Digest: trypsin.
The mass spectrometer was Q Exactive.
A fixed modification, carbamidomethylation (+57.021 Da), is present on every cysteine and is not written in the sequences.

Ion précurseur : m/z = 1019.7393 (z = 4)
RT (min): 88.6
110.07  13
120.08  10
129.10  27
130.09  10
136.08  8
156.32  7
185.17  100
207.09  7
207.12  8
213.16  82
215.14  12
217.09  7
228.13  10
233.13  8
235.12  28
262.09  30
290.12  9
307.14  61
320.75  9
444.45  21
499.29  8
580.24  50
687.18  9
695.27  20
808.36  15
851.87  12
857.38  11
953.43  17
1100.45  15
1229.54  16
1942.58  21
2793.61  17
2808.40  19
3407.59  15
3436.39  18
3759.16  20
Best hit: VIITPHVGSYTDEAALNM[Oxidation]IETTFDNVKEYLDTGDCK
Probability correct: 60%
Could also be: none
Peak labels: 307.14 y2; 580.24 y5; 695.27 y6; 808.36 y7; 1100.45 y9; 953.43 y16^2; 213.16 b2; 129.10 y1-H2O; 130.09 y1-NH3; 290.12 y2-NH3; 185.17 a2; 207.12 int. PH-CO; 215.14 int. IT; 228.13 int. LN; 235.12 int. PH; 262.09 int. NM[Oxidation]; 110.07 immonium H; 120.08 immonium F; 136.08 immonium Y